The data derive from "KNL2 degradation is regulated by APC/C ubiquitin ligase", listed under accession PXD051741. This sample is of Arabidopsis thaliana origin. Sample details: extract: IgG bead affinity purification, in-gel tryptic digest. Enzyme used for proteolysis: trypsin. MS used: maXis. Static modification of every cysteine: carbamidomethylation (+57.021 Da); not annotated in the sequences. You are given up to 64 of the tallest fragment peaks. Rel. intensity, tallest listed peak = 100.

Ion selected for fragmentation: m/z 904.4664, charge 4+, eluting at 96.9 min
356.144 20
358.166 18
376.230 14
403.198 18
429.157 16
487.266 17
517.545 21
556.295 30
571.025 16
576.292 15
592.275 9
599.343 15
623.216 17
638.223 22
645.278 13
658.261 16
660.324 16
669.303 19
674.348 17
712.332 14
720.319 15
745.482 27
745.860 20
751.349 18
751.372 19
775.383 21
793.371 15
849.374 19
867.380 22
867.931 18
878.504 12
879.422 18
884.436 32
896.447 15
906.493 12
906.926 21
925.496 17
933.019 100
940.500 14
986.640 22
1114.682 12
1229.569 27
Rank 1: IDNADELLESFLENFPEEPAQVQLQLLTATVK 60%
Peak assignments:
356.144 20 internal PEE
358.166 18 none
376.230 14 none
403.198 18 none
429.157 16 none
487.266 17 none
517.545 21 none
556.295 30 none
571.025 16 none
576.292 15 none
592.275 9 none
599.343 15 none
623.216 17 none
638.223 22 none
645.278 13 none
658.261 16 b6
660.324 16 none
669.303 19 none
674.348 17 none
712.332 14 none
720.319 15 none
745.482 27 y7
745.860 20 none
751.349 18 none
751.372 19 none
775.383 21 none
793.371 15 none
849.374 19 none
867.380 22 none
867.931 18 none
878.504 12 none
879.422 18 none
884.436 32 b8
896.447 15 none
906.493 12 none
906.926 21 none
925.496 17 none
933.019 100 y17++
940.500 14 none
986.640 22 none
1114.682 12 y10
1229.569 27 b11-H2O